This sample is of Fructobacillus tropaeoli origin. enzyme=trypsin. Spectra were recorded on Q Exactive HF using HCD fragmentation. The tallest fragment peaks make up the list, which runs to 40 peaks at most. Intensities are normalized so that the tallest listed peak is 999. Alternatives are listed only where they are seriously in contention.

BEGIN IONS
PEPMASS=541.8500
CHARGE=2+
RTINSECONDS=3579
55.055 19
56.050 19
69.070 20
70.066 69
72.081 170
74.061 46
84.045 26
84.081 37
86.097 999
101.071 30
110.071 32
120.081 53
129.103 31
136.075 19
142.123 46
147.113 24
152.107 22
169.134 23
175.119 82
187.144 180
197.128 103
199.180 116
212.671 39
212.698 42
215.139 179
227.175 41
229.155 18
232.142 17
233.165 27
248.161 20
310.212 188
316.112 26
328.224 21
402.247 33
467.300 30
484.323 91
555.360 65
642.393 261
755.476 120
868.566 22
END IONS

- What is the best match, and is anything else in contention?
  {"LTIISAPLVR": "99%"}

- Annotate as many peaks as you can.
  70.07 is imm(P), 72.08 is imm(V), 74.06 is imm(T), 86.10 is imm(L/I), 175.12 is y1, 187.14 is a2, 197.13 is b2-18, 199.18 is internal-II-28, 215.14 is b2, 227.18 is internal-II, 310.21 is b3-18, 328.22 is b3, 467.30 is y4-17, 484.32 is y4, 555.36 is y5, 642.39 is y6, 755.48 is y7, 868.57 is y8

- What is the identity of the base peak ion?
  The signal at m/z 86.097 corresponds to imm(L/I), namely the immonium ion of leucine or isoleucine.